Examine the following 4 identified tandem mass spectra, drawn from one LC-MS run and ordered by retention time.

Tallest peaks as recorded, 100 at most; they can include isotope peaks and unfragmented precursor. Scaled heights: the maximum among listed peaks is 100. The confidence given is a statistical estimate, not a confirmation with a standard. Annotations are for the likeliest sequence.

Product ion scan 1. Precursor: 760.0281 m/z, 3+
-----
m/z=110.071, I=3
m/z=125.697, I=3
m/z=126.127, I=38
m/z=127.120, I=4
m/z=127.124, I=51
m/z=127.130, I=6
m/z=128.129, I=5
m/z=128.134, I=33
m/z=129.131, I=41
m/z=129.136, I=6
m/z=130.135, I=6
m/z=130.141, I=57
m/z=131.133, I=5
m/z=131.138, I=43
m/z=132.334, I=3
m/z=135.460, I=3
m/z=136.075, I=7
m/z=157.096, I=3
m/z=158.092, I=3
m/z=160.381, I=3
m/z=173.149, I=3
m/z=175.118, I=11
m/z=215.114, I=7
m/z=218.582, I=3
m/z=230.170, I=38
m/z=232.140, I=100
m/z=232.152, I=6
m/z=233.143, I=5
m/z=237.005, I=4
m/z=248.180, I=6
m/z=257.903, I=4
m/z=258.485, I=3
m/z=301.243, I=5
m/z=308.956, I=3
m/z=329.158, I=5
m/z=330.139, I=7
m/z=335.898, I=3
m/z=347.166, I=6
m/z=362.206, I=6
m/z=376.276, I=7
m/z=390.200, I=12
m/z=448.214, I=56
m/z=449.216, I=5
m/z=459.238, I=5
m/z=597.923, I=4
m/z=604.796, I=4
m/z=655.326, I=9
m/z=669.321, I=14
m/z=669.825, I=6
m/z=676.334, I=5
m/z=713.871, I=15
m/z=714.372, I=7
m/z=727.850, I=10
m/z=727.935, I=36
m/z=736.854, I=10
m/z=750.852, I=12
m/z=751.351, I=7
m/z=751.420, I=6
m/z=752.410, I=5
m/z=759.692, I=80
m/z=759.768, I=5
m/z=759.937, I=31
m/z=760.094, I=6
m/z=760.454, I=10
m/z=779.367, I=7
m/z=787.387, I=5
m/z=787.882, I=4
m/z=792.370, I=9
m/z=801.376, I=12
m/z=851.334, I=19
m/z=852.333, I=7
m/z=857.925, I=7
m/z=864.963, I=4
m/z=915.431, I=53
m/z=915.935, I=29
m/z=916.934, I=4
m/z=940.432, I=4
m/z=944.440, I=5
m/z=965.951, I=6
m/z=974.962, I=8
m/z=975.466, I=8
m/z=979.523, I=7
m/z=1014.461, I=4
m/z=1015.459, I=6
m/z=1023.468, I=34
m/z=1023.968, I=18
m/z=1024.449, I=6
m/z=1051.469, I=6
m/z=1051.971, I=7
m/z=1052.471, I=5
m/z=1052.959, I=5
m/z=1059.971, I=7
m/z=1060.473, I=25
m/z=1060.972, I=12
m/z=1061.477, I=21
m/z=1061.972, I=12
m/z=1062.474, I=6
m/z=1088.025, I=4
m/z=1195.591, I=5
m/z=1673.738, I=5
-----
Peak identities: y1 at 175.118 | y2 at 232.140 | y3 at 347.166 | y4 at 448.214 | y8 at 940.432 | y10 2+ at 713.871 | y13 2+ at 944.440 | b1 at 390.200 | b4 at 851.334 | b5 2+ at 604.796 | b6 2+ at 669.321 | b7 2+ at 750.852 | b8 2+ at 801.376 | b9 2+ at 857.925 | b10 2+ at 915.431 | b11 2+ at 965.951 | b12 2+ at 1023.468 | y1-NH3 at 158.092 | y2-NH3 at 215.114 | y3-H2O at 329.158 | y3-NH3 at 330.139 | y9-H2O at 1051.469 | b8-H2O 2+ at 792.370 | b12-H2O 2+ at 1014.461 | a1 at 362.206 | parent 3+ at 759.692 | K[+229.1629]EYT internal at 751.420 | imm Y at 136.075 | whole tag at 230.170 | tag reporter at 126.127 | tag reporter at 127.120 | tag reporter at 127.124 | tag reporter at 127.130 | tag reporter at 128.129 | tag reporter at 128.134 | tag reporter at 129.131 | tag reporter at 129.136 | tag reporter at 130.135 | tag reporter at 130.141 | tag reporter at 131.133 | tag reporter at 131.138 | y2 13C at 233.143 | y4 13C at 449.216 | b6 2+ 13C at 669.825 | y10 2+ 13C at 714.372 | b7 2+ 13C at 751.351 | b4 13C at 852.333 | b10 2+ 13C at 915.935 | b12 2+ 13C at 1023.968 | y9-H2O 13C at 1052.471
Sequences that fit:
1) [+229.1629]-C[+57.0215]WC[+57.0215]DK[+229.1629]EYTLDTN[+0.9840]GR picked at isotope +1 [90%]
Order not shown by the fragments: W2-D4

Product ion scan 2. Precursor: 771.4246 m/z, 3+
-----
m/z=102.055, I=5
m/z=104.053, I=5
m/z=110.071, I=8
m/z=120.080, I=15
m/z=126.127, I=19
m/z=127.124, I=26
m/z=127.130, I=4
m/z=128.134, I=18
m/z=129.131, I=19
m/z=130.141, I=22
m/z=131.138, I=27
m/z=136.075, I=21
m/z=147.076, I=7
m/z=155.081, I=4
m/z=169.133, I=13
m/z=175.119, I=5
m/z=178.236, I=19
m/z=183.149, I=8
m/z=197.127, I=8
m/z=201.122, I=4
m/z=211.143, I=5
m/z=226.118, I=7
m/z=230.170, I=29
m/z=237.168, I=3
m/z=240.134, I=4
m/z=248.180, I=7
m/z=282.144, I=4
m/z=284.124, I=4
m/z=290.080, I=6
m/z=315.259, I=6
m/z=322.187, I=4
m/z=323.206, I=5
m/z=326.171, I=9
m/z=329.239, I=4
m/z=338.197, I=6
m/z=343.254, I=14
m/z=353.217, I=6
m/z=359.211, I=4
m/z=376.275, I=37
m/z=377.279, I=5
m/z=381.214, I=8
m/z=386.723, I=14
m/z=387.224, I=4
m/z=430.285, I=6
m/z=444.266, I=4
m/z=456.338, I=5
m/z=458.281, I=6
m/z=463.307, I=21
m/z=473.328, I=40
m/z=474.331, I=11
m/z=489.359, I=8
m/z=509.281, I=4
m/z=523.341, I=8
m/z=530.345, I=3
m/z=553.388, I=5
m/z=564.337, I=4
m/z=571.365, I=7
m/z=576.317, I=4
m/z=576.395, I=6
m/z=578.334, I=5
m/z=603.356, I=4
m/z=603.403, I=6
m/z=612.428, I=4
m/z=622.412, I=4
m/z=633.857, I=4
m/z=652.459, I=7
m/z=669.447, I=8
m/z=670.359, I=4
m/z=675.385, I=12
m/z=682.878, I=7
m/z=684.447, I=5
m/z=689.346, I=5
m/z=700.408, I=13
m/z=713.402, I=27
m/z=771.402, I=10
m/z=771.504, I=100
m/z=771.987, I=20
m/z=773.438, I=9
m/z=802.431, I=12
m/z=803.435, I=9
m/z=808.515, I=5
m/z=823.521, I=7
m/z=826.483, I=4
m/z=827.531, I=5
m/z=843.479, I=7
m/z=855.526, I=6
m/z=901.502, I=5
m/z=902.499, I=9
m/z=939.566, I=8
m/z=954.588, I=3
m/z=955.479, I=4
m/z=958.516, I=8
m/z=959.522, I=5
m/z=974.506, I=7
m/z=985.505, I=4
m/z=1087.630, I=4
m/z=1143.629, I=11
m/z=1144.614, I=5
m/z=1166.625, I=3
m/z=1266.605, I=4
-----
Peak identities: y1 at 376.275 | y2 at 463.307 | y3 at 578.334 | y4 at 675.385 | y4 2+ at 338.197 | y5 2+ at 386.723 | y6 at 843.479 | b1 at 343.254 | b3 at 553.388 | b4 at 652.459 | b9 at 1143.629 | b6-H2O at 808.515 | a1 at 315.259 | ADP internal at 284.124 | DPL internal at 326.171 | IVSS internal at 387.224 | imm M at 104.053 | whole tag at 230.170 | tag reporter at 126.127 | tag reporter at 127.124 | tag reporter at 127.130 | tag reporter at 128.134 | tag reporter at 129.131 | tag reporter at 130.141 | tag reporter at 131.138 | y1 13C at 377.279
Sequences that fit:
1) [+229.1629]-IPIVSSMADPLDAPPDSK[+229.1629] picked at isotope +1 [99%]
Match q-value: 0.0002; Order not shown by the fragments: P2-I3, S5-D9, P10-D12

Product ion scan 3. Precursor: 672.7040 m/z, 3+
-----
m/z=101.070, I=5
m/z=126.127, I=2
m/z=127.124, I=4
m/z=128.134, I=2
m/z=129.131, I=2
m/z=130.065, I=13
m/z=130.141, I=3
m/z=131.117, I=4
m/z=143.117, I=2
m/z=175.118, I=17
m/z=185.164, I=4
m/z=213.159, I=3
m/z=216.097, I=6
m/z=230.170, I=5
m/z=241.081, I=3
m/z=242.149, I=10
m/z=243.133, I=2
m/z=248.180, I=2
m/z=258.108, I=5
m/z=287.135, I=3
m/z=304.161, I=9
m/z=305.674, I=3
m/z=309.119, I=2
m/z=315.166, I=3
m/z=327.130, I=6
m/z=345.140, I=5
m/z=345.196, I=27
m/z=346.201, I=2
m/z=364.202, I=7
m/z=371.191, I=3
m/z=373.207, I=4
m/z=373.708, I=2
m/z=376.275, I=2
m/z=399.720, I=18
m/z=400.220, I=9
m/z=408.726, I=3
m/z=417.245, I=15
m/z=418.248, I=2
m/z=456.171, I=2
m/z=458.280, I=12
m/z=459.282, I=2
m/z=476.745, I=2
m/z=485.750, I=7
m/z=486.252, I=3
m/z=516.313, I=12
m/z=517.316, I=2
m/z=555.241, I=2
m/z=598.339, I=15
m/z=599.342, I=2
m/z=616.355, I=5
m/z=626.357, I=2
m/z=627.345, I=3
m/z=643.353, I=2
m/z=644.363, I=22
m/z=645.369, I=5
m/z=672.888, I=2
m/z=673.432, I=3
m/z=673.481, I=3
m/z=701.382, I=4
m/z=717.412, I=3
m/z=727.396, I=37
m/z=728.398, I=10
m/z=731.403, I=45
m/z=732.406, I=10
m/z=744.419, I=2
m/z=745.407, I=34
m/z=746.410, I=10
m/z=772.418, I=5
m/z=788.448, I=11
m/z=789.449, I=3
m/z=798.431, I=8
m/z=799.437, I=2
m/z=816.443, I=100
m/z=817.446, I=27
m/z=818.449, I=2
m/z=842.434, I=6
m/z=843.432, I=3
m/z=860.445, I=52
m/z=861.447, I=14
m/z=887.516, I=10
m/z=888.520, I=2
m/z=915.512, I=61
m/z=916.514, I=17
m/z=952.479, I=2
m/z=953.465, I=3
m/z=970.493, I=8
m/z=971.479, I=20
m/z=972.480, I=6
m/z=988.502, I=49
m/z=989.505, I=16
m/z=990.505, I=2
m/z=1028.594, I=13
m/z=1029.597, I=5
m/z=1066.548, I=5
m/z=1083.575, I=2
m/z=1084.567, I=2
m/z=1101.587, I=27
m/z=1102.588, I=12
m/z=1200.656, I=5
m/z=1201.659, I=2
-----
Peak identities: y1 at 175.118 | y2 at 304.161 | y3 at 417.245 | y4 at 516.313 | y6 at 731.403 | y7 at 860.445 | y8 at 988.502 | y9 at 1101.587 | y10 at 1200.656 | b1 at 345.196 | b2 at 458.280 | b3 at 644.363 | b4 at 745.407 | b5 at 816.443 | b6 at 915.512 | b7 at 1028.594 | y2-NH3 at 287.135 | y7-H2O at 842.434 | y8-H2O at 970.493 | y8-NH3 at 971.479 | y8-H2O 2+ at 485.750 | y9-H2O at 1083.575 | y9-NH3 at 1084.567 | b4-H2O at 727.396 | b5-H2O at 798.431 | a4 at 717.412 | a5 at 788.448 | a6 at 887.516 | VL-CO internal at 185.164 | VL internal at 213.159 | SQ internal at 216.097 | LQ internal at 242.149 | LE internal at 243.133 | QE internal at 258.108 | SQV internal at 315.166 | QES-H2O internal at 327.130 | QES internal at 345.140 | LQE internal at 371.191 | imm Q at 101.070 | whole tag at 230.170 | tag reporter at 126.127 | tag reporter at 127.124 | tag reporter at 128.134 | tag reporter at 129.131 | tag reporter at 130.141 | b1 13C at 346.201 | y3 13C at 418.248 | b2 13C at 459.282 | y8-H2O 2+ 13C at 486.252 | y4 13C at 517.316 | b3 13C at 645.369 | b4-H2O 13C at 728.398 | y6 13C at 732.406 | b4 13C at 746.410 | a5 13C at 789.449 | b5-H2O 13C at 799.437 | b5 13C at 817.446 | b5 13C2 at 818.449 | y7-H2O 13C at 843.432 | y7 13C at 861.447 | a6 13C at 888.520 | b6 13C at 916.514 | y8-NH3 13C at 972.480 | y8 13C at 989.505 | y8 13C2 at 990.505 | b7 13C at 1029.597 | y9 13C at 1102.588 | y10 13C at 1201.659
Sequences that fit:
1) [+229.1629]-N[+0.9840]LWTAVLQESQVLER [99%]
Precursor error: +0.6 ppm; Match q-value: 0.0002; Order not shown by the fragments: S10-Q11

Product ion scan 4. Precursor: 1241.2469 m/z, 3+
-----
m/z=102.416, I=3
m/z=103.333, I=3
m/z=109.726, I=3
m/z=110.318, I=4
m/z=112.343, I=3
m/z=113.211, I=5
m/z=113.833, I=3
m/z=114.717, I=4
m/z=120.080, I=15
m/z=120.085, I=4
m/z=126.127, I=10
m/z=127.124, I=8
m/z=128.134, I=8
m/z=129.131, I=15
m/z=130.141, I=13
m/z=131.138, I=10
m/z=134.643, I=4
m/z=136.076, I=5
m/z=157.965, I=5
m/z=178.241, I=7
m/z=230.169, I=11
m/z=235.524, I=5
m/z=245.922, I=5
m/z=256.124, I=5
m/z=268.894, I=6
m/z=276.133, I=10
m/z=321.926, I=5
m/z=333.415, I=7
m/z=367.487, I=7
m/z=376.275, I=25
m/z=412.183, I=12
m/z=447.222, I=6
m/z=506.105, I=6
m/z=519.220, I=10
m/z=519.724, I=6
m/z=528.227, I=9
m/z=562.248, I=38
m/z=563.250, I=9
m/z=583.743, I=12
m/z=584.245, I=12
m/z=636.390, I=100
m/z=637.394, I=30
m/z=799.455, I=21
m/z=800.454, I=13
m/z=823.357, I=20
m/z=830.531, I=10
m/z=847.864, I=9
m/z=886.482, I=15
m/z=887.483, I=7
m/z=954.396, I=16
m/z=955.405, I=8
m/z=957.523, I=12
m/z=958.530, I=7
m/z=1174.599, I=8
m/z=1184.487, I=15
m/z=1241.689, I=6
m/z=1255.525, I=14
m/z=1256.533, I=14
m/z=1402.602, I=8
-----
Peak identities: y1 at 376.275 | y3 at 636.390 | y4 at 799.455 | y5 at 886.482 | y6 at 957.523 | b2 at 447.222 | b3 at 562.248 | b6 at 823.357 | b7 at 954.396 | b9 at 1184.487 | b10 at 1255.525 | b11 at 1402.602 | FQ internal at 276.133 | imm F at 120.080 | imm Y at 136.076 | whole tag at 230.169 | tag reporter at 126.127 | tag reporter at 127.124 | tag reporter at 128.134 | tag reporter at 129.131 | tag reporter at 130.141 | tag reporter at 131.138 | b3 13C at 563.250 | y3 13C at 637.394 | y4 13C at 800.454 | y5 13C at 887.483 | b7 13C at 955.405 | y6 13C at 958.530 | b10 13C at 1256.533
Sequences that fit:
1) [+229.1629]-GC[+57.0215]N[+0.9840]GGFMTEAFQYIIDNNGIDSEASYPYK[+229.1629] picked at isotope +1 [90%]
Order not shown by the fragments: G1-C2, G4-F6, T8-E9, Q12-E23, P27-Y28

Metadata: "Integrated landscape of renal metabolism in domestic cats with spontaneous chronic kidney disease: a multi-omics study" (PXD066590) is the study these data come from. Sample from Felis catus. Sample conditions: material: kidney cortex. Enzyme: trypsin. The data come from Orbitrap Fusion Lumos.